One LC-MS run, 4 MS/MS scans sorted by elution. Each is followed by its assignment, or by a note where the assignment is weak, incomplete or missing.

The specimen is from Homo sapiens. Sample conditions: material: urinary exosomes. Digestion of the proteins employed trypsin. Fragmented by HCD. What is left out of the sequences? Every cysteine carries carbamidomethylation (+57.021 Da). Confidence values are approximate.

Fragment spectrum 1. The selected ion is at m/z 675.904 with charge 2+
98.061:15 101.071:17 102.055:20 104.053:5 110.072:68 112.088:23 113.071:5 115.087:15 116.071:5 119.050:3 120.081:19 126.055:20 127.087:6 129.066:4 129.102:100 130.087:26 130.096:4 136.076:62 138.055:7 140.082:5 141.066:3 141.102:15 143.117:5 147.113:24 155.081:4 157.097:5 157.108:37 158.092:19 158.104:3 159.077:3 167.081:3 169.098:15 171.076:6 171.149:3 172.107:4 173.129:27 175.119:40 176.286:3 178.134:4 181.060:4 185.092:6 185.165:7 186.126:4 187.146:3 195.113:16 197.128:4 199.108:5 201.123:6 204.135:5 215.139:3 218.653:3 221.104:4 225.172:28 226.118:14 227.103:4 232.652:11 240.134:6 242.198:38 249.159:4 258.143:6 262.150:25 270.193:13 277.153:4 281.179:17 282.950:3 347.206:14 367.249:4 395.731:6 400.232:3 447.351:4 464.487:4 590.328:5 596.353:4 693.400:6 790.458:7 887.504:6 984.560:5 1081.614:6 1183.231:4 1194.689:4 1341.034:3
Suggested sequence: RIPPPPPPVPAGR - 99%
Calculated mass: 1349.7932 Da
Bond coverage: 9 of 12
Protein match: Vacuolar protein sorting-associated protein 37B (VPS37B, Q9H9H4)
Order taken from the database: P8-V9, P10-G12
Peak labels: {"112.088": "imm R-NH3", "157.108": "y1-H2O", "158.092": "y1-NH3", "175.119": "y1", "242.198": "a2", "270.193": "b2", "347.206": "y7++", "367.249": "b3", "395.731": "y8++", "400.232": "y4", "596.353": "y6", "693.400": "y7", "790.458": "y8", "887.504": "y9", "984.560": "y10", "1081.614": "y11", "1194.689": "y12"}

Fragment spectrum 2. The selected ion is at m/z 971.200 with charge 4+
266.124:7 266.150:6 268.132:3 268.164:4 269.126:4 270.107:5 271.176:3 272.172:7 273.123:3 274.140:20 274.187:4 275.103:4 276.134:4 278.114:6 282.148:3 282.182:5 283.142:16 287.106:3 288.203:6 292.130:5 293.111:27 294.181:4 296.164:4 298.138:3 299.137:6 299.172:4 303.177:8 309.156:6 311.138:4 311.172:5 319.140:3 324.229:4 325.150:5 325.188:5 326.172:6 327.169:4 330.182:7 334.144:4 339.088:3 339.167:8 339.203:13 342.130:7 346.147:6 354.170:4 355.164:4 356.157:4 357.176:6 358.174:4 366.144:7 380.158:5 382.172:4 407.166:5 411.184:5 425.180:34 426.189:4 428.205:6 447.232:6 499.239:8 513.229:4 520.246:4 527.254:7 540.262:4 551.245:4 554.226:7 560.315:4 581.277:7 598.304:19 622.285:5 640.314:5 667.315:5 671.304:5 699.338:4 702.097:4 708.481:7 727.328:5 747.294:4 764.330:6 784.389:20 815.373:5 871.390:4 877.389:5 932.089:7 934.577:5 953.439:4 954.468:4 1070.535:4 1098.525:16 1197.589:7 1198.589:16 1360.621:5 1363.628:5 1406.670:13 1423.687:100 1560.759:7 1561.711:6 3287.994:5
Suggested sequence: NFYELNIGEYSGTAGDSLAGNFHPEVQWWASHQR selected as M+1 - 85%
Calculated mass: 3879.7666 Da
Bond coverage: 10 of 33
Protein match: Fibrinogen-like protein 1 (FGL1, Q08830)
Order taken from the database: N1-Y3, N6-F22, P24-E25, Q27-W28, A30-H32, Q33-R34
Peak labels: {"303.177": "y2", "319.140": "int(GNF)", "326.172": "int(PEV)", "339.167": "int(ELN-H2O)", "357.176": "int(ELN)", "407.166": "b3-H2O", "425.180": "b3", "554.226": "b4", "581.277": "y5-NH3", "598.304": "y5", "640.314": "int(PEVQW)", "667.315": "b5", "764.330": "b6-NH3", "784.389": "y6", "953.439": "y7-NH3", "1098.525": "y8", "1197.589": "y9", "1198.589": "y9 M+1", "1406.670": "y11-NH3", "1423.687": "y11", "1560.759": "y12"}

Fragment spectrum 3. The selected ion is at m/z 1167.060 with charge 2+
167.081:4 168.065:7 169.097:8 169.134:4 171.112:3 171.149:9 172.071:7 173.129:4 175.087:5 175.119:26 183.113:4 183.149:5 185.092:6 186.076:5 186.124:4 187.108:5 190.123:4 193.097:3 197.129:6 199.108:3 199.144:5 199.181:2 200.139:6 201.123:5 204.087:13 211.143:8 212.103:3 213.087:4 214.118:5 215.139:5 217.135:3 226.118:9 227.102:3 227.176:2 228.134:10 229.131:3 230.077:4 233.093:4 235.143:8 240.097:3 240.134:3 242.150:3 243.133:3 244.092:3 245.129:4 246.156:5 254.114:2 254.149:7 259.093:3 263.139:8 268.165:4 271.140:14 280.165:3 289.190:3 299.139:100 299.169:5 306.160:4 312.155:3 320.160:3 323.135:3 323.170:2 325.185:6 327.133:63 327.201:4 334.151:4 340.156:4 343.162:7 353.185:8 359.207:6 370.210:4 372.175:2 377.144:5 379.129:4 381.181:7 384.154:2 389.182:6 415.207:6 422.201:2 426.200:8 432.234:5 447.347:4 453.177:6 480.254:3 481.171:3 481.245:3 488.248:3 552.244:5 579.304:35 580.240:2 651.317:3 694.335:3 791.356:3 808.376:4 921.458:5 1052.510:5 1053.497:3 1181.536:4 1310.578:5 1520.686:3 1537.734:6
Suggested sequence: YYVVGNVNLEEMLNDFWAR selected as M+1 - 90%
Calculated mass: 2331.0994 Da
Bond coverage: 13 of 18
Protein match: Glypican-4 (GPC4, O75487)
Order taken from the database: V4-V7, N8-L9
Peak labels: {"171.149": "int(VV-CO)", "172.071": "int(GN)", "175.119": "y1", "186.124": "int(NV-CO)", "199.144": "int(VV)", "200.139": "int(NL-CO)", "214.118": "int(NV)", "215.139": "int(LE-CO)", "217.135": "int(ML-CO)", "228.134": "int(NL)", "229.131": "y2-NH3", "230.077": "int(ND)", "235.143": "int(YV-CO)", "243.133": "int(LE)", "245.129": "int(ML)", "246.156": "y2", "259.093": "int(EE)", "263.139": "int(YV)", "271.140": "int(VGN)", "299.139": "a2", "327.133": "b2", "327.201": "int(VNL)", "343.162": "int(LND)", "370.210": "int(VVGN)", "372.175": "int(LEE)", "377.144": "int(NDF)", "415.207": "y3-NH3", "426.200": "b3", "432.234": "y3", "579.304": "y4", "694.335": "y5", "791.356": "y6-NH3", "808.376": "y6", "921.458": "y7", "1052.510": "y8", "1181.536": "y9", "1310.578": "y10", "1520.686": "y12-NH3", "1537.734": "y12"}

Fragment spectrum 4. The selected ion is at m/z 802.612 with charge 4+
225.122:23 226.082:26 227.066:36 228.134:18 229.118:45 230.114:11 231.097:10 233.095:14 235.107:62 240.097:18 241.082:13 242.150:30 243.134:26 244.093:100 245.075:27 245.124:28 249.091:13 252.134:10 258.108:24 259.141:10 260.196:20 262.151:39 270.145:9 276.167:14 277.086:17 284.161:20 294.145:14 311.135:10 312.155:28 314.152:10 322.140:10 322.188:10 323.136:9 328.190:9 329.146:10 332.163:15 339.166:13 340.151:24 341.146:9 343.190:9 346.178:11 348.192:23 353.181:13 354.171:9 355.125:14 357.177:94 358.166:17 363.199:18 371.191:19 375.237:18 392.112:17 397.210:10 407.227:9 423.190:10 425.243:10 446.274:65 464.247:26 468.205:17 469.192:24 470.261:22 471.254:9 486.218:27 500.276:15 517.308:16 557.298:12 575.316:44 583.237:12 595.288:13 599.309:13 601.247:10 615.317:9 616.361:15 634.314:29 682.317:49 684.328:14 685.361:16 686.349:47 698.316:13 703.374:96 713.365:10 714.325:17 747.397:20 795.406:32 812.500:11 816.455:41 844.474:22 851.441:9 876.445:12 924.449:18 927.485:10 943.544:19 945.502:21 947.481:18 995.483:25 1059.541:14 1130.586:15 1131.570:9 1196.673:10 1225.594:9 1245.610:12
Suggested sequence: IDQIEDLQDQLEDMM(+15.99)EDANEIQEALSR - 50%; alternatively IDQIEDLQDQLEDM(+15.99)MEDANEIQEALSR - 50%
The peaks do not settle the modification site.
Protein match: Charged multivesicular body protein 5 (CHMP5, Q9NZZ3)
Peak labels, taking the likeliest candidate: {"229.118": "b2", "245.124": "y2-NH3", "262.151": "y2", "311.135": "int(QEA-H2O)", "329.146": "int(QEA)", "339.166": "b3-H2O", "340.151": "b3-NH3", "343.190": "y6-H2O++", "353.181": "int(QIE-H2O)", "357.177": "b3", "371.191": "int(QIE)", "375.237": "y3", "392.112": "int(M(+15.99)ED)", "446.274": "y4", "464.247": "y8-H2O++", "470.261": "b4", "486.218": "int(DQIE)", "557.298": "y5-H2O", "575.316": "y5", "599.309": "b5", "685.361": "y6-H2O", "686.349": "y6-NH3", "703.374": "y6", "714.325": "b6", "816.455": "y7", "927.485": "y8-H2O", "945.502": "y8", "1059.541": "y9", "1130.586": "y10", "1245.610": "y11"}